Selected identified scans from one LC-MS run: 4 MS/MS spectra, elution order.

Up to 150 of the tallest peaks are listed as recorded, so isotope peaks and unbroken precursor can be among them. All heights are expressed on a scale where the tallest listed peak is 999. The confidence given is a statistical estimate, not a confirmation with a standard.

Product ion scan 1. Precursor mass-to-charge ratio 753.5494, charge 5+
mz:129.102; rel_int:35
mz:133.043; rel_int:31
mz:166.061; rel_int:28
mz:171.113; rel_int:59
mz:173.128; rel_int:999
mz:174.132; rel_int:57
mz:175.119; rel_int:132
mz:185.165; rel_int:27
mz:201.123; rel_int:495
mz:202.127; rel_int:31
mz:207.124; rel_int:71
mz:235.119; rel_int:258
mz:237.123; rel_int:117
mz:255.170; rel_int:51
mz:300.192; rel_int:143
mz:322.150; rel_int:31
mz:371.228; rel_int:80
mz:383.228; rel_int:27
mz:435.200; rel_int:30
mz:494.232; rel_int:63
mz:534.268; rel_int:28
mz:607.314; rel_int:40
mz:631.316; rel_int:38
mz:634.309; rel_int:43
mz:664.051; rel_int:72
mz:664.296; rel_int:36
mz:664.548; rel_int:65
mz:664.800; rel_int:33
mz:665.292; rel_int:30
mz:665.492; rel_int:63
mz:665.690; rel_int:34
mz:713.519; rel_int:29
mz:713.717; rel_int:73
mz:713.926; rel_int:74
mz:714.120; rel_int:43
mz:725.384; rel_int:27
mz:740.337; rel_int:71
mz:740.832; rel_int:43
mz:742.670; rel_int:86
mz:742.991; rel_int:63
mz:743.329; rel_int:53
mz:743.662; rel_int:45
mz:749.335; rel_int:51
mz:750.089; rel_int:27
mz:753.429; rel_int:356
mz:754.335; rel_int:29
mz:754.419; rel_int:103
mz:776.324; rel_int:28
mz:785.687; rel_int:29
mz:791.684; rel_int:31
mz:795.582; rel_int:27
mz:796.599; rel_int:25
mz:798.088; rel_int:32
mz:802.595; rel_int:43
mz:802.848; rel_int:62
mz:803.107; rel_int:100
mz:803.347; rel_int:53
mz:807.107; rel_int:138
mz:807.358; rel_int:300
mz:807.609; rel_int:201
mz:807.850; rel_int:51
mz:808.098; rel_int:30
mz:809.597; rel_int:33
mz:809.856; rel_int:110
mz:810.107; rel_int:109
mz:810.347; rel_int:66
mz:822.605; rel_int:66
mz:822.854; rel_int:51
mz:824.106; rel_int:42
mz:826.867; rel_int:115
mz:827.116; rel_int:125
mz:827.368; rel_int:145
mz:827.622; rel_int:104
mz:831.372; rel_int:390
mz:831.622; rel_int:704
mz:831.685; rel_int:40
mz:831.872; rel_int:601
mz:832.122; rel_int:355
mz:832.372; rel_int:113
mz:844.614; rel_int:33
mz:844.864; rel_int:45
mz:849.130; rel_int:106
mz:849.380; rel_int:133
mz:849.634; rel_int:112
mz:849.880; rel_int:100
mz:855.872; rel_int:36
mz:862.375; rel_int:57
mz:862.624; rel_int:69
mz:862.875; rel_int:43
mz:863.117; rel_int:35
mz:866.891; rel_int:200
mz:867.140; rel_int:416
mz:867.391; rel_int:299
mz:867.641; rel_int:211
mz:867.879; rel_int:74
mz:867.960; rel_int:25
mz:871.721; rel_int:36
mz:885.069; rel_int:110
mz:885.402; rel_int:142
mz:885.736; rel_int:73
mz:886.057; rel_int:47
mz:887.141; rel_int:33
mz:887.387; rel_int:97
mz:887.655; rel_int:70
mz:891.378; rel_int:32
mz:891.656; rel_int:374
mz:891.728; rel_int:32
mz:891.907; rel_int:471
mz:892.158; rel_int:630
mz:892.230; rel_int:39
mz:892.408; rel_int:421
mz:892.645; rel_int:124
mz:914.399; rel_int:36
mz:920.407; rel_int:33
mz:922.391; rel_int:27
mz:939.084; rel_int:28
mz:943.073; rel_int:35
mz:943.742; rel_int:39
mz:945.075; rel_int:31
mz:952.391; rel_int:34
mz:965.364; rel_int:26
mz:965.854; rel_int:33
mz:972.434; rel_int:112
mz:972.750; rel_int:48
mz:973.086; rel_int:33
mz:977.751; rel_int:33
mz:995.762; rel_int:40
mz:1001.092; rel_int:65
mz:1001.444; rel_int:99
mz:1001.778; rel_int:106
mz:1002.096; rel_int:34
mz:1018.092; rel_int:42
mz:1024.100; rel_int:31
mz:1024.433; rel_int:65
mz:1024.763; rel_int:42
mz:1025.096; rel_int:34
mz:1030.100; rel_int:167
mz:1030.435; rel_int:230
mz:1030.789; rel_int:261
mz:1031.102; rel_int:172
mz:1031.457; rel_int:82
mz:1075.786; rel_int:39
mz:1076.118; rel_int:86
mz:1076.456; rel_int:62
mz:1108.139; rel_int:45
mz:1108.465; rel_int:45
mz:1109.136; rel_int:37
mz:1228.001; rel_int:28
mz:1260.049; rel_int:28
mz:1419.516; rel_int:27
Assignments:
  175.119 y1
  634.309 y5
  749.335 y6
  740.337 y12 2+
  742.670 y19 3+
  885.069 y23 3+
  201.123 b2
  300.192 b3
  371.228 b4
  173.128 a2
  174.132 a2 isotope
  202.127 b2 isotope
  740.832 y12 2+ isotope
  885.402 y23 3+ isotope
  885.736 y23 3+ 2nd isotope
Leading candidate: SLVAAPHSSSSSPSKDSSRGETEERKDSDDEKSDR (prob. 90%)
Monoisotopic mass: 3762.7165 Da
Mass error: -1.6 ppm
Share of listed intensity explained: 16%
Cleavages seen: 9 of 34
Residues the ladder does not order: S1-L2, A5-S12, P13-D16, S17-E23, E24-D29, E31-D34

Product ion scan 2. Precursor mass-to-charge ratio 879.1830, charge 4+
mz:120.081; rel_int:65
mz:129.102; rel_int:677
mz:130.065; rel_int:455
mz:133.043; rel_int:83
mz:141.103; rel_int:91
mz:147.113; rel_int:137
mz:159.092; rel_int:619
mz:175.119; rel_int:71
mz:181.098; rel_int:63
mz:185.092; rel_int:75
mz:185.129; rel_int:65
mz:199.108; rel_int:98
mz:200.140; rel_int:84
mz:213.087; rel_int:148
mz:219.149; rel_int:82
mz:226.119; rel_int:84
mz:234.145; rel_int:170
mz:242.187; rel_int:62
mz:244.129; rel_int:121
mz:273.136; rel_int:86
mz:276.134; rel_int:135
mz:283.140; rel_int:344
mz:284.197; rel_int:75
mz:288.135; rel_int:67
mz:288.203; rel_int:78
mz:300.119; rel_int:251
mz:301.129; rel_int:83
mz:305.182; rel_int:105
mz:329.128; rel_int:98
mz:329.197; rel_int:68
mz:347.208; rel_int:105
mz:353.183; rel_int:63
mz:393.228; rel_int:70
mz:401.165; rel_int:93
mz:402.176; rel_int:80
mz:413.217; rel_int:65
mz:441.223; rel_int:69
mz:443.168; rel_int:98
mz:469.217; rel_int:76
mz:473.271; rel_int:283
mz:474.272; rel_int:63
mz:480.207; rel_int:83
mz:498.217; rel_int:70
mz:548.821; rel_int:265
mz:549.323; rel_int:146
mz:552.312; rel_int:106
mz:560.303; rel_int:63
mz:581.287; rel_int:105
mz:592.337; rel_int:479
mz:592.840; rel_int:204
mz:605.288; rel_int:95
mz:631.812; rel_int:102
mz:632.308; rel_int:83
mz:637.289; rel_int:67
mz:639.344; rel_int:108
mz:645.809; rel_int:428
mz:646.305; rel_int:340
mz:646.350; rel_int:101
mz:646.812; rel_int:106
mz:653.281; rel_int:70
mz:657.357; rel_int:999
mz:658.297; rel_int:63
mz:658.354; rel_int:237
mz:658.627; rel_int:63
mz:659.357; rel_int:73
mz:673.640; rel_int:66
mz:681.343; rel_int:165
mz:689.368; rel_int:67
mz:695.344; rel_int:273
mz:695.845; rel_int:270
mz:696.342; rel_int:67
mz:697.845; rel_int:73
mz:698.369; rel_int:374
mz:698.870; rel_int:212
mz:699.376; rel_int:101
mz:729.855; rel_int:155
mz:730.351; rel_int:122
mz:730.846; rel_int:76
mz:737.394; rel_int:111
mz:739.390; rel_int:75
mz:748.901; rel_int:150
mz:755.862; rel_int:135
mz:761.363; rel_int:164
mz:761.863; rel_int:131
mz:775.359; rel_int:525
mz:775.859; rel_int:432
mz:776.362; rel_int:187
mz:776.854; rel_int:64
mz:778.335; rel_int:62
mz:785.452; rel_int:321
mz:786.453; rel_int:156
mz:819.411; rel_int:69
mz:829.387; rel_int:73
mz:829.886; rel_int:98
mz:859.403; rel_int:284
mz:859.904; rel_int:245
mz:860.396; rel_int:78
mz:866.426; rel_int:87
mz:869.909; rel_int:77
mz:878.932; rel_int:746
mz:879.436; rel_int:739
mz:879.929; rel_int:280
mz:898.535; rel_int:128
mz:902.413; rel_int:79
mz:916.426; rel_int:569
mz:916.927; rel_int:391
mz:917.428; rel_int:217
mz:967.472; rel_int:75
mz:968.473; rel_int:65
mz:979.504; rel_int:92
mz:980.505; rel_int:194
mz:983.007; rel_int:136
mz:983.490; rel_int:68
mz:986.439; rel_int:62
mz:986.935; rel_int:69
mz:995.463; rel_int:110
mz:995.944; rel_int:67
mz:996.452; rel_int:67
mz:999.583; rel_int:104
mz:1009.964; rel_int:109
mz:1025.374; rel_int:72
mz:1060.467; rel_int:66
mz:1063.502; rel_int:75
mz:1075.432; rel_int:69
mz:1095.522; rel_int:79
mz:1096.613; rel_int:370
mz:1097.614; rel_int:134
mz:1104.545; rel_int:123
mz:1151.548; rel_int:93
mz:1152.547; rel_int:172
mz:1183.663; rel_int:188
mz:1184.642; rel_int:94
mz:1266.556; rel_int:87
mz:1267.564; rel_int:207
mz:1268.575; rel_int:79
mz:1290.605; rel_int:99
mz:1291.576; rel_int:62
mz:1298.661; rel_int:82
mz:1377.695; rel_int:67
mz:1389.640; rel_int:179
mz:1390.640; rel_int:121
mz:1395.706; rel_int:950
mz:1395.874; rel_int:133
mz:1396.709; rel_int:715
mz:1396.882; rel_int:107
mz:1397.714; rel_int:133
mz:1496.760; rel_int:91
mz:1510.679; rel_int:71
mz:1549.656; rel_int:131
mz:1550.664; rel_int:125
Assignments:
  147.113 y1
  234.145 y2
  305.182 y3
  473.271 y5
  560.303 y6
  657.357 y7
  785.452 y8
  393.228 y8 2+
  898.535 y9
  999.583 y10
  548.821 y11 2+
  1183.663 y12
  592.337 y12 2+
  748.901 y15 2+
  983.007 y19 2+
  200.140 b2
  347.208 b3
  737.394 b6
  1104.545 b9
  581.287 b10 2+
  1290.605 b11
  645.809 b11 2+
  695.344 b12 2+
  775.359 b13 2+
  859.403 b15 2+
  916.426 b16 2+
  129.102 y1-H2O
  639.344 y7-H2O
  689.368 y14-H2O 2+
  329.197 b3-H2O
  637.289 b11-NH3 2+
  181.098 internal-TP-H2O
  185.092 internal-SP
  199.108 internal-TP
  213.087 internal-PD
  242.187 internal-IK
  273.136 internal-NW-CO
  276.134 internal-FQ
  283.140 internal-PAN
  288.135 internal-WT
  300.119 internal-PDS
  301.129 internal-NW
  329.128 internal-C(cam)PA
  353.183 internal-PSPA
  401.165 internal-TPDS
  402.176 internal-NWT
  443.168 internal-C(cam)PAN
  469.217 internal-PANW
  498.217 internal-PDSPT
  120.081 F immonium
  133.043 C(cam) immonium
  159.092 W immonium
  474.272 y5 isotope
  549.323 y11 2+ isotope
  592.840 y12 2+ isotope
  646.305 b11 2+ isotope
  646.812 b11 2+ 2nd isotope
  695.845 b12 2+ isotope
  696.342 b12 2+ 2nd isotope
  775.859 b13 2+ isotope
  776.362 b13 2+ 2nd isotope
  786.453 y8 isotope
  859.904 b15 2+ isotope
  916.927 b16 2+ isotope
  917.428 b16 2+ 2nd isotope
Leading candidate: KAFQYVETHGEVC(cam)PANWTPDSPTIKPSPAASK (prob. 99%)
Monoisotopic mass: 3512.7035 Da
Mass error: -0.2 ppm
Share of listed intensity explained: 51%
Cleavages seen: 22 of 31
Residues the ladder does not order: K1-A2, Q4-V6, E7-H9, P14-A15, T18-D20, P28-A29

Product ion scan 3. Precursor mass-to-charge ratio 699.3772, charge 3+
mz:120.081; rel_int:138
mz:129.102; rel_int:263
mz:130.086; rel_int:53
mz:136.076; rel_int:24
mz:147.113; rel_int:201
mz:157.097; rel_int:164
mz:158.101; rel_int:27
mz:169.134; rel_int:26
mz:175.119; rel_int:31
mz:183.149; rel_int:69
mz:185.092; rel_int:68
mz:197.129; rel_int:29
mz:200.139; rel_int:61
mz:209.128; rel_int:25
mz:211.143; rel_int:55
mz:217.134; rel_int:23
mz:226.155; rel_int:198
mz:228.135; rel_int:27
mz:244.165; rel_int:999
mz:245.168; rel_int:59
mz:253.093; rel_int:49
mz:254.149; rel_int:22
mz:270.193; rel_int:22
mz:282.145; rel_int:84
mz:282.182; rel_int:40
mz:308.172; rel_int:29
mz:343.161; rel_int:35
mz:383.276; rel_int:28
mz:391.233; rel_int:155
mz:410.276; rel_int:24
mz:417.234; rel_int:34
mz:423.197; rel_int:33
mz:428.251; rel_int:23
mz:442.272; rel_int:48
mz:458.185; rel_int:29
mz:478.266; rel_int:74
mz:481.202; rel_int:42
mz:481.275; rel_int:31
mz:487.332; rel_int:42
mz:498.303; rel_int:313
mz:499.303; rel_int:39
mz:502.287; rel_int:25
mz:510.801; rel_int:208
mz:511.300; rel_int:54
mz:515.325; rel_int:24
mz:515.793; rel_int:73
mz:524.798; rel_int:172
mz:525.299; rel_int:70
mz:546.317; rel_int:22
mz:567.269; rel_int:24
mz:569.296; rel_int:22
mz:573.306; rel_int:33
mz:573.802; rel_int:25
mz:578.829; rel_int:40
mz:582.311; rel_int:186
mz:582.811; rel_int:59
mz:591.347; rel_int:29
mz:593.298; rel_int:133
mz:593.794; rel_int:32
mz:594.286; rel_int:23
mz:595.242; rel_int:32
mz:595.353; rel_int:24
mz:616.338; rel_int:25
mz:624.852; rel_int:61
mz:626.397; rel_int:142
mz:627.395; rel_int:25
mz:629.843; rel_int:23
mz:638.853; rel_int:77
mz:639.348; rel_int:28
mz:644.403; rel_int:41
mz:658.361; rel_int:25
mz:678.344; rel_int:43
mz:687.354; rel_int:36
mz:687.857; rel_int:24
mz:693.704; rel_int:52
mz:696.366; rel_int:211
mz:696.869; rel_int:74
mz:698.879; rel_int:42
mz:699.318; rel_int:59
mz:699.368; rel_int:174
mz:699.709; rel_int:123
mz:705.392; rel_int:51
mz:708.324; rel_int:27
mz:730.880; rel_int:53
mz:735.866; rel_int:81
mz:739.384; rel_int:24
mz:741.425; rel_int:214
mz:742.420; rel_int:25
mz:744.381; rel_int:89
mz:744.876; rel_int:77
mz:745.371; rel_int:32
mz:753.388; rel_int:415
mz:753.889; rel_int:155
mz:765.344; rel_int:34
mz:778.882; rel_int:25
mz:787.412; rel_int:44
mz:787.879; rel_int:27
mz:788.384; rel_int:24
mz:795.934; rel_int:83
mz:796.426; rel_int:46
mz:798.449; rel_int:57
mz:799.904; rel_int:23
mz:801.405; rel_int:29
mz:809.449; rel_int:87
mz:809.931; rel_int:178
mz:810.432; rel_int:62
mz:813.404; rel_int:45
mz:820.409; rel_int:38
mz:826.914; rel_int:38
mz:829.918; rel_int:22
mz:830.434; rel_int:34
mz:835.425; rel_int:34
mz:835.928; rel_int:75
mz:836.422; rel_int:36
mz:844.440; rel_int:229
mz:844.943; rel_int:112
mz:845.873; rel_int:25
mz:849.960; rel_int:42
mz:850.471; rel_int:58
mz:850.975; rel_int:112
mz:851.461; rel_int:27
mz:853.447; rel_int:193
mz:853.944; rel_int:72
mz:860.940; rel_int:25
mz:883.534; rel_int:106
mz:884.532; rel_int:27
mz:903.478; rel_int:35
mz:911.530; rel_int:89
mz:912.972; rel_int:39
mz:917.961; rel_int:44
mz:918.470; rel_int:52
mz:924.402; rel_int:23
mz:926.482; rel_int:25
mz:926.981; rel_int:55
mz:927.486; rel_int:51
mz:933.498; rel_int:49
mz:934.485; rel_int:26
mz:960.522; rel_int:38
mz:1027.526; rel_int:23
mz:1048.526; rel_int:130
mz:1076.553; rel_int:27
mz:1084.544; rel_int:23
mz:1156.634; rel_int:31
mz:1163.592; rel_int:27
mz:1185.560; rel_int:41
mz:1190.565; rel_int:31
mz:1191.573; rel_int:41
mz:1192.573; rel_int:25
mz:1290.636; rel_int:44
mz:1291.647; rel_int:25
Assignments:
  147.113 y1
  244.165 y2
  391.233 y3
  478.266 y4
  591.347 y5
  705.392 y6
  933.498 y8
  1048.526 y9
  593.298 y10 2+
  678.344 y12 2+
  735.866 y13 2+
  799.904 y14 2+
  270.193 b2
  383.276 b3
  498.303 b4
  626.397 b5
  741.425 b6
  798.449 b7
  911.530 b8
  524.798 b9 2+
  582.311 b10 2+
  638.853 b11 2+
  696.366 b12 2+
  753.388 b13 2+
  809.931 b14 2+
  853.447 b15 2+
  926.981 b16 2+
  129.102 y1-H2O
  130.086 y1-NH3
  226.155 y2-H2O
  481.275 b4-NH3
  515.793 b9-H2O 2+
  573.306 b10-H2O 2+
  629.843 b11-H2O 2+
  744.381 b13-H2O 2+
  844.440 b15-H2O 2+
  883.534 a8
  693.704 precursor-NH3 3+
  200.139 internal-NI-CO
  228.135 internal-NI
  253.093 internal-HD
  308.172 internal-GIH
  343.161 internal-LDN
  423.197 internal-N(deam)GIH
  458.185 internal-DLDN
  481.202 internal-HDLD
  120.081 F immonium
  245.168 y2 isotope
  499.303 b4 isotope
  525.299 b9 2+ isotope
  582.811 b10 2+ isotope
  627.395 b5 isotope
  696.869 b12 2+ isotope
  753.889 b13 2+ isotope
  810.432 b14 2+ isotope
  844.943 b15-H2O 2+ isotope
  853.944 b15 2+ isotope
  884.532 a8 isotope
  927.486 b16 2+ isotope
Leading candidate: RIIDKN(deam)GIHDLDNISFPK (prob. 99%)
Monoisotopic mass: 2095.1062 Da
Mass error: +1.7 ppm
Share of listed intensity explained: 63%
Cleavages seen: 16 of 17
Residues the ladder does not order: R1-I2

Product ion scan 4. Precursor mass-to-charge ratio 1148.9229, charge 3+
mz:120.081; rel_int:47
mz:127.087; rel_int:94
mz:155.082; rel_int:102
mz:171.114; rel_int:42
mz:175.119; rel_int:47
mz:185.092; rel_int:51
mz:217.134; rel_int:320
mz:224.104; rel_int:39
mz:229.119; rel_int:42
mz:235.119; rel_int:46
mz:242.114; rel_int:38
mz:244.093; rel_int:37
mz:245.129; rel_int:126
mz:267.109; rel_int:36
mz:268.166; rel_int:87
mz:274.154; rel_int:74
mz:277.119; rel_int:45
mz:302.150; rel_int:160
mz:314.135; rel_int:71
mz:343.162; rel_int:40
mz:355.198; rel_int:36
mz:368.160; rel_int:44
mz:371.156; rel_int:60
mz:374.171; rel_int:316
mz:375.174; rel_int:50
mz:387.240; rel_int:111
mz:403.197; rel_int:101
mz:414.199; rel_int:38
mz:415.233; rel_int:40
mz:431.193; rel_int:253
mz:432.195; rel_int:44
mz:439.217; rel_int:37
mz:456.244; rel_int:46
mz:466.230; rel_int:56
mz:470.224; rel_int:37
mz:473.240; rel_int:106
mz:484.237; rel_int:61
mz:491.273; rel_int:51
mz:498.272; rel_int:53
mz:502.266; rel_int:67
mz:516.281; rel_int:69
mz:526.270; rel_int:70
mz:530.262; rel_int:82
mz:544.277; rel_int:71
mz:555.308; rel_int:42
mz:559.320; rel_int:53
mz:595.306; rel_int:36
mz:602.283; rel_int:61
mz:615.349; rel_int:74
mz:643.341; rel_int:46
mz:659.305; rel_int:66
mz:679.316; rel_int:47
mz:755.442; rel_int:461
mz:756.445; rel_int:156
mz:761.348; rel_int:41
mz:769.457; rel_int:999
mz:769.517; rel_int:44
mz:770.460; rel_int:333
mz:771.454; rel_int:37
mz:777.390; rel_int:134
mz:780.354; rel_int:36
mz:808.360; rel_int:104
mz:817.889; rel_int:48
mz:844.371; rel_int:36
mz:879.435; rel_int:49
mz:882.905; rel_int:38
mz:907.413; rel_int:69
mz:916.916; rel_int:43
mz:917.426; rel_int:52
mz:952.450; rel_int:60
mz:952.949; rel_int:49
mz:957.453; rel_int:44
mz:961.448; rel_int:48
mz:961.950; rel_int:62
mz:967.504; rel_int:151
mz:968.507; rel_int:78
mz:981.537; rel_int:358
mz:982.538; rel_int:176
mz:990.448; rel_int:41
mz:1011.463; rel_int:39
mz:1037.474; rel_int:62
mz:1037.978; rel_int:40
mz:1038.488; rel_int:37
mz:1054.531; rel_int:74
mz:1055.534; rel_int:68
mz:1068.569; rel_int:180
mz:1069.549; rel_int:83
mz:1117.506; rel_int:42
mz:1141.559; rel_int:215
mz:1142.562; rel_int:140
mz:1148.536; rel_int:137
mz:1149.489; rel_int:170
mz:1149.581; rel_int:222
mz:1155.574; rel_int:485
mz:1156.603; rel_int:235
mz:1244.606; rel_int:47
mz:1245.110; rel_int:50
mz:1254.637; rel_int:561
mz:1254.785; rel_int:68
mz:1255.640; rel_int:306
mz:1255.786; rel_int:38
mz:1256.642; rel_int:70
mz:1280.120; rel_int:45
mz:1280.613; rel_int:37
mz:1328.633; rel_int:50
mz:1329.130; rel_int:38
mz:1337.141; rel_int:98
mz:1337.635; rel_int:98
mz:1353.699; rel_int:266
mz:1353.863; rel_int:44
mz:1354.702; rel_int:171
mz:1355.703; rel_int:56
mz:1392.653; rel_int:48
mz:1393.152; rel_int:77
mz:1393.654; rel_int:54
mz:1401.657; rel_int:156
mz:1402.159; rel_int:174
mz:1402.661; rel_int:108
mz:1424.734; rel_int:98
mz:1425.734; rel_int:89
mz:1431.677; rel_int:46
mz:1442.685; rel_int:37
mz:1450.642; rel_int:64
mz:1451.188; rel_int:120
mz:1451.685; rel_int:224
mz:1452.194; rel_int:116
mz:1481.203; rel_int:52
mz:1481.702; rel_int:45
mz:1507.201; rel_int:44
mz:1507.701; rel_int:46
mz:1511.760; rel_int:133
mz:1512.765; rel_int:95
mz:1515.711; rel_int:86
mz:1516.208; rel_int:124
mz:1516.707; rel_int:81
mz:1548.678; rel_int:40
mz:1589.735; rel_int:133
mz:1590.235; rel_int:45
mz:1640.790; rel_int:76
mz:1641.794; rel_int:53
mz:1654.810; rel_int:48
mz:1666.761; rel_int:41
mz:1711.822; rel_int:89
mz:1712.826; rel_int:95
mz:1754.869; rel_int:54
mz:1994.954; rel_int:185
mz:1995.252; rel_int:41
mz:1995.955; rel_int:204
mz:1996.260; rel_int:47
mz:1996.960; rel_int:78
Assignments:
  559.320 y5
  769.457 y7
  981.537 y9
  491.273 y9 2+
  1068.569 y10
  171.114 b2
  268.166 b3
  415.233 b4
  544.277 b5
  643.341 b6
  817.889 b15 2+
  526.270 b5-H2O
  387.240 a4
  516.281 a5
  615.349 a6
  302.150 internal-GPF
  343.162 internal-VEN
  355.198 internal-PSVA
  374.171 internal-PFE
  414.199 internal-VENA
  431.193 internal-GPFE
  473.240 internal-PFEV
  484.237 internal-PSVAE
  602.283 internal-PFEVE
  120.081 F immonium
  375.174 internal-PFE isotope
  432.195 internal-GPFE isotope
  770.460 y7 isotope
  982.538 y9 isotope
Leading candidate: IGPFEVENALNEHPSVAESAVVSSPDPIRGEVV (prob. 90%)
Monoisotopic mass: 3443.7209 Da
Mass error: +7.5 ppm
Share of listed intensity explained: 26%
Cleavages seen: 10 of 32
Residues the ladder does not order: I1-G2, E7-S15, V16-S23, P25-D26, P27-I28, R29-V33

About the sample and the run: Organism: Homo sapiens. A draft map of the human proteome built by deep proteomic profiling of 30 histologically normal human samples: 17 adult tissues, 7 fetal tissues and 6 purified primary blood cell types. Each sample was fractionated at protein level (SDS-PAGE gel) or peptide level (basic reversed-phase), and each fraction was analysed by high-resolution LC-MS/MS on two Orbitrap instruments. Recorded for this sample: clinical group: histologically normal; time: fetal; material: liver; extract: basic reversed-phase peptide fractionation; method: basic reversed-phase fractionation, LTQ Orbitrap Elite; fraction: 14. Peptides were fragmented with HCD.